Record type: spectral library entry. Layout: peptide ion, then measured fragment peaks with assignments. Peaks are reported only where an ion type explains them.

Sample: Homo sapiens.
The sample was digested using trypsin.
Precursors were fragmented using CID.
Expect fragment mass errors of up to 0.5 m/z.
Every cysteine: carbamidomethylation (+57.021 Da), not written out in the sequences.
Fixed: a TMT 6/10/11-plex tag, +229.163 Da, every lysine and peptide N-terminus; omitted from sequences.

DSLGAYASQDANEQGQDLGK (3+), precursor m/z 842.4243
376.3: 413 y1, 433.3: 1000 y2, 434.3: 97 y2 isotope, 545.3: 237 b3, 546.4: 417 y3, 547.6: 96 y3 isotope,
661.3: 523 y4, 662.2: 97 y4 isotope, 673.2: 447 b5, 674.3: 95 b5 isotope, 776.3: 503 b13^2, 846.3: 99 y6,
907.6: 673 b7, 974.5: 210 y7, 994.4: 152 b8, 1047.1: 362 b18^2, 1075.6: 146 b19^2, 1104.4: 102 b9-H2O,
1122.5: 233 b9, 1237.5: 95 b10, 1308.5: 209 b11, 1422.7: 131 b12, 1551.7: 133 b13
Conf.: high, 99%